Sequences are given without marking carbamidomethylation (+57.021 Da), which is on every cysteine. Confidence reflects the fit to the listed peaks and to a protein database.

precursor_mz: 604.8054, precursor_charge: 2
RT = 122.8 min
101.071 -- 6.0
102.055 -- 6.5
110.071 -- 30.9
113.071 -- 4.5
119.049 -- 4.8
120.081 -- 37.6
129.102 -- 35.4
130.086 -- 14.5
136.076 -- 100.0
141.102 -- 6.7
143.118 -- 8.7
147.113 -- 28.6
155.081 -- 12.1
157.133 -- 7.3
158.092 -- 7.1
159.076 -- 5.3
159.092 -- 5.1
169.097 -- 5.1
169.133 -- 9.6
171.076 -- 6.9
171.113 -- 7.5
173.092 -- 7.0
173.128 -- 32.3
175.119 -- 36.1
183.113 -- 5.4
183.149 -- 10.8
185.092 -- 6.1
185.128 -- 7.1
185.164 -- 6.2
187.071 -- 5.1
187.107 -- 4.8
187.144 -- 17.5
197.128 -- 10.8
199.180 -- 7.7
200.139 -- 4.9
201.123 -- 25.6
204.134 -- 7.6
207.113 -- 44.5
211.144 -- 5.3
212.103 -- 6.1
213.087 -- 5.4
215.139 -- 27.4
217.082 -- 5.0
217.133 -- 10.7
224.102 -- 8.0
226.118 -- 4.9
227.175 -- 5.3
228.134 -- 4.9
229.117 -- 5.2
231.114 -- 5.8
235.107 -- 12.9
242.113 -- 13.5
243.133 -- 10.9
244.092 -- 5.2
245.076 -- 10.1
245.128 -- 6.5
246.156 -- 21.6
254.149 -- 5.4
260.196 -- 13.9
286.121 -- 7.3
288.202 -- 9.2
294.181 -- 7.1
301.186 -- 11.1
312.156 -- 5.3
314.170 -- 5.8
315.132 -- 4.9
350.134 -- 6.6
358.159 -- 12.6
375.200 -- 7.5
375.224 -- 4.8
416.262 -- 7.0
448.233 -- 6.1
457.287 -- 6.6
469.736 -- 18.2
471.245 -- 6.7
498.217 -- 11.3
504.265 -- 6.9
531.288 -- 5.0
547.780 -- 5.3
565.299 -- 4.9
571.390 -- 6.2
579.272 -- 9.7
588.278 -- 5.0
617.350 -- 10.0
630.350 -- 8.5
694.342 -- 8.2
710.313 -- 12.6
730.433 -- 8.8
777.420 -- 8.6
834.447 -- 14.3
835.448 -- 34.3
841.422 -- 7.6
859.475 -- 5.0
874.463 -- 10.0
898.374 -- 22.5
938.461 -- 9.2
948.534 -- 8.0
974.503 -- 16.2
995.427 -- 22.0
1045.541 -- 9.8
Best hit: YADELLEDLK (confidence 99%)
Chemical formula: C54H85N11O20
Calculated monoisotopic mass: 1207.5972 Da
Precursor error: -0.8 ppm
Intensity explained: 29%
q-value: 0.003
Neutral mass: 1207.596 Da
Fragment matches: 147.113 -> y1, 260.196 -> y2, 375.224 -> y3, 504.265 -> y4, 617.350 -> y5, 730.433 -> y6, 859.475 -> y7, 974.503 -> y8, 1045.541 -> y9, 235.107 -> b2, 350.134 -> b3, 129.102 -> y1-H2O, 130.086 -> y1-NH3, 207.113 -> a2, 358.159 -> internal-DEL, 471.245 -> internal-DELL, 102.055 -> immonium E, 136.076 -> immonium Y

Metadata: Experimental condition: organism: microbial mat metagenome (Epsilon- and Gammaproteobacteria); material: filamentous microbial biofilm; setting: shallow-water marine gas vent, about 3 m depth; extract: total protein, Laemmli buffer and urea, in-gel trypsin digest; method: label-free nanoLC-MS/MS, C18, Q Exactive HF, data-dependent acquisition. The digesting enzyme was trypsin.